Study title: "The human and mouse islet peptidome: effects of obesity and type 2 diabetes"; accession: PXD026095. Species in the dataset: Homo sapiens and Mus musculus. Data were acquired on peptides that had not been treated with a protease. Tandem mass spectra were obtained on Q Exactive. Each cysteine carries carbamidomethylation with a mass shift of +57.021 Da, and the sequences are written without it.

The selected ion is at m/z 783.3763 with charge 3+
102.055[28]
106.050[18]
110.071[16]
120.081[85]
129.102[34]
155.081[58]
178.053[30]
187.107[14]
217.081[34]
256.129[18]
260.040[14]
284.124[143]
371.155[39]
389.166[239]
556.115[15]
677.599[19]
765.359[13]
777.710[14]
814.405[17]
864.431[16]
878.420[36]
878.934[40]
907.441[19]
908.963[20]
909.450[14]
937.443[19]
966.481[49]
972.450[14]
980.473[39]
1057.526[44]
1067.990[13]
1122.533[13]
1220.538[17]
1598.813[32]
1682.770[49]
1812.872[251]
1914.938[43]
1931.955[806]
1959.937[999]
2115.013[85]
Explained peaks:
  106.050 y1
  389.166 b4
  878.420 b17^2+
  1812.872 b18
  1959.937 b19
  980.473 b19^2+
  1057.526 b21^2+
  217.081 y2-H2O
  284.124 b3-H2O
  371.155 b4-H2O
  187.107 a2
  1931.955 a19
  777.710 parent-NH3^3+
  155.081 internal GP
  102.055 imm(E)
  120.081 imm(F)
  878.934 b17^2+ isotope
Best candidate: DVSSNRPSSRIGPSSVEGFPGES
Posterior probability: 90%
Modifications: none | Formula: C97H154N30O38 | Precursor error: +1.3 ppm | Intensity explained: 83% | Taxon: Mus musculus | Neutral mass: 2347.107 Da